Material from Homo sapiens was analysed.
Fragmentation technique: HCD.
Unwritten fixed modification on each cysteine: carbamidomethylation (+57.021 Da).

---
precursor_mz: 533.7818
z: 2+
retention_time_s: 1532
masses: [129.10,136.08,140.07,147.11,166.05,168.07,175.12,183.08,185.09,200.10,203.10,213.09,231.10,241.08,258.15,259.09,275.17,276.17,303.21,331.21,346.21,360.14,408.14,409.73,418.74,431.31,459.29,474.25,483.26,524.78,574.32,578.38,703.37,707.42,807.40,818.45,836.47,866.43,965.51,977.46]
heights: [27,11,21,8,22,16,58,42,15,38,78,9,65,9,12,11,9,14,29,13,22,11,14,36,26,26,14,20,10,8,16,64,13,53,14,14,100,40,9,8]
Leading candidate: TEEEFKKR (prob. 99%)
Formula: C46H75N13O16 | Intensity explained: 63% | Bond coverage: 7 of 7 | Protein: Arginine--tRNA ligase, cytoplasmic (RARS1, P54136) | Taxon: Homo sapiens | Measured neutral mass: 1065.549 Da
What each peak is:
175.12,y1
203.10,a2
213.09,b2-H2O
231.10,b2
241.08,int EE-H2O
259.09,int EE
276.17,int FK
303.21,y2
360.14,b3
409.73,y6-H2O^2
418.74,y6^2
431.31,y3
474.25,y7-H2O^2
483.26,y7^2
524.78,prec-H2O^2
578.38,y4
707.42,y5
818.45,y6-H2O
836.47,y6
965.51,y7